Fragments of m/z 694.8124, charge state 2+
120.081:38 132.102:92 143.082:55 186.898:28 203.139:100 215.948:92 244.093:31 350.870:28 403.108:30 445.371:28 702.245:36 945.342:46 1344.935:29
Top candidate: GDDDLDAGDAVAAAL (90%)
Formula: C56H89N15O26
Mass error: -0.1 ppm
Explained intensity: 62%
Bonds covered: 5 of 14
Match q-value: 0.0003
Observed mass: 1387.610 Da
Peptide ends: one end was not made by the enzyme
Order not fixed by the main ion series: G1-D4, L5-A7, G8-A10, V11-A13
Ion assignments: 203.14 [y2], 132.10 [y1], 143.08 [internal AA], 945.34 [b10], 702.25 [b7], 244.09 [internal DAG], 403.11 [b4]

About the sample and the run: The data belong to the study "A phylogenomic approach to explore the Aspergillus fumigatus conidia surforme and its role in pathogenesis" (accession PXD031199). Proteins were proteolysed with trypsin. Run on Q Exactive HF.